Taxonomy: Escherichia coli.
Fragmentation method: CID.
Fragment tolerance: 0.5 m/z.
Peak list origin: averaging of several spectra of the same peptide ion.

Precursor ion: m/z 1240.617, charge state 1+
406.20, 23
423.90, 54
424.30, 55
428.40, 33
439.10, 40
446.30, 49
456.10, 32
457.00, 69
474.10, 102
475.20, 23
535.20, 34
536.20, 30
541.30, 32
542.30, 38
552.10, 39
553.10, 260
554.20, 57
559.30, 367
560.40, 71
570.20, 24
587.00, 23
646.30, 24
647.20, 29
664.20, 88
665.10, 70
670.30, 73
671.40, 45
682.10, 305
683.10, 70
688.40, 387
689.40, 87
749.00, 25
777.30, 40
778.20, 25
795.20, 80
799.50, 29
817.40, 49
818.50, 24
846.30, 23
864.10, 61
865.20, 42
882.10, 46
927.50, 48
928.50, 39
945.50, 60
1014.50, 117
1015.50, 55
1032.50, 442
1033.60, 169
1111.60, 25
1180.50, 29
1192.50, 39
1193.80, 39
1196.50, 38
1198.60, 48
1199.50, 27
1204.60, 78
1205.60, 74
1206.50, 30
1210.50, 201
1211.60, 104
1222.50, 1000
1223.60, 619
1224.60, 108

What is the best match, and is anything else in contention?
Q[-17.0265]PSQEELSIAR (0.99)

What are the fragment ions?
b5 (553.10); b5 M+1 (554.20); y5 (559.30); y5 M+1 (560.40); b6-H2O (664.20); b6 (682.10); b6 M+1 (683.10); y6 (688.40); y6 M+1 (689.40); b7 (795.20); y9-H2O (1014.50); y9-H2O M+1 (1015.50); y9 (1032.50); y9 M+1 (1033.60); precursor-H2O (1222.50)

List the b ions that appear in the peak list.
b5, b6 and b7.